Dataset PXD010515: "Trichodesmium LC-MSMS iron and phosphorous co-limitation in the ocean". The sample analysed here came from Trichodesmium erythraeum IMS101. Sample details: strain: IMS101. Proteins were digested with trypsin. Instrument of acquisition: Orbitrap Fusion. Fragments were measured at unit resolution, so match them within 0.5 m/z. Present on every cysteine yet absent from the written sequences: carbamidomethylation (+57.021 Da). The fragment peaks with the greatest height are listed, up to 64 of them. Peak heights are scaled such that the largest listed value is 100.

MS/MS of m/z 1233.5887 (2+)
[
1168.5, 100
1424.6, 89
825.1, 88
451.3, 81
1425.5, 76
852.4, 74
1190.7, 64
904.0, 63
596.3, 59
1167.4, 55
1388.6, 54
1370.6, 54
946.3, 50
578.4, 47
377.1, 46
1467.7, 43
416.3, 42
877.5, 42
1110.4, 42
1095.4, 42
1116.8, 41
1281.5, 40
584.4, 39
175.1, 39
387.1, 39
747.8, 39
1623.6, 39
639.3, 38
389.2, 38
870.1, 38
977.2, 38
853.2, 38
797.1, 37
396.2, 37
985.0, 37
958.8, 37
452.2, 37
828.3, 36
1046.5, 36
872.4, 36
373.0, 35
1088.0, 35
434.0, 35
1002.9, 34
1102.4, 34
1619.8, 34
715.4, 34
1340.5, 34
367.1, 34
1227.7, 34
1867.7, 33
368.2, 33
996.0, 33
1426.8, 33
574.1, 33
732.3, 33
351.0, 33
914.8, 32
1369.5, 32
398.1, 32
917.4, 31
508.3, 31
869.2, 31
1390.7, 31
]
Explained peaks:
- y1, 175.1
- y3, 451.3
- y8, 852.4
- y11, 1167.4
- y11(2+), 584.4
- y14, 1424.6
- b7, 828.3
- b11-H2O, 1168.5
- y8 M+1, 853.2
- y14 M+1, 1425.5
Likeliest peptide: TQEQLNNTIGSLNNSGAMAAFER
Assignment confidence: 90%
Chemical formula: C101H164N32O38S | Monoisotopic mass: 2465.1605 Da | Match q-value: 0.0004 | Organism: Trichodesmium erythraeum | Observed mass: 2465.163 Da | Order not shown by the fragments: T1-N7, T8-I9, G10-L12, N13-S15, G16-A20, F21-E22